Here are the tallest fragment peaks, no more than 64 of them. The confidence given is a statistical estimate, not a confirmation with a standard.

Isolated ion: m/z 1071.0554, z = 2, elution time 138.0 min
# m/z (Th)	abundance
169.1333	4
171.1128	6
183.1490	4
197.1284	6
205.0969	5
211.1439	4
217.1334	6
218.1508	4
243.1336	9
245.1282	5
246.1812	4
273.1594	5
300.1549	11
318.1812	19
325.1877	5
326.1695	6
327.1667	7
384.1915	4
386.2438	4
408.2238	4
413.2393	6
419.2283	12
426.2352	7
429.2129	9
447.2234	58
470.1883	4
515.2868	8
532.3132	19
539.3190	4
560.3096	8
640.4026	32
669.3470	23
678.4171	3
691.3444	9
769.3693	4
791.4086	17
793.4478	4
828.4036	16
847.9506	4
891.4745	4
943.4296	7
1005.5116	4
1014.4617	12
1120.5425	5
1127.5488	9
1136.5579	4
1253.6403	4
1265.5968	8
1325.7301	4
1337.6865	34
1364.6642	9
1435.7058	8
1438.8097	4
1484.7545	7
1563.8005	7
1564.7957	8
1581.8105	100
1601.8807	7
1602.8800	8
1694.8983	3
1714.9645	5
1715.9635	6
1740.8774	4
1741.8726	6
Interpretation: FGIEIPFPIIADHNMEVAK
Reliability: 99%
Alternatives: none
Molecular formula: C100H153N23O27S | Calculated mass: 2140.1027 Da | Precursor mass error: -3.0 ppm | Explained intensity: 68% | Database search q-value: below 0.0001 | Observed mass: 2140.096 Da
Peak labels: internal GI (171.11) | internal IP-CO (183.15) | b2 (205.10) | internal IP (211.14) | internal PF-CO (217.13) | y2 (218.15) | internal IE (243.13) | internal PF (245.13) | internal GIE (300.15) | b3 (318.18) | internal GIEI (413.24) | a4 (419.23) | b4-H2O (429.21) | b4 (447.22) | a5 (532.31) | b5 (560.31) | y12²⁺ (669.35) | y6 (691.34) | y14²⁺ (791.41) | y7 (828.40) | y15²⁺ (847.95) | y8 (943.43) | y9 (1014.46) | y10 (1127.55) | y12 (1337.69) | y13 (1484.75) | y14-H2O (1563.80) | y14-H2O iso1 (1564.80) | y14 (1581.81) | y15 (1694.90)
Another precursor seems to contribute: TPGAVIYLDEINTLPPSLVK (2+, m/z 1070.60): y2 (246.18) | b4 (327.17) | b5 (426.24) | b6 (539.32) | y6 (640.40) | y12 (1325.73) | y13 (1438.81) | y14 (1601.88) | y15 (1714.96)

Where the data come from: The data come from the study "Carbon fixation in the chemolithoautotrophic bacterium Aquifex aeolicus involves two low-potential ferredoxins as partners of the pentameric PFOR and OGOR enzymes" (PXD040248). The sample material stems from Aquifex aeolicus. Sample details: strain: VF5; material: cells; medium: SME mineral medium with thiosulfate under H2/CO2; time: late exponential phase; extract: total protein extract (5% SDS), S-Trap digestion. Proteolysis: trypsin. Precursors were fragmented using HCD; instrument: Q Exactive.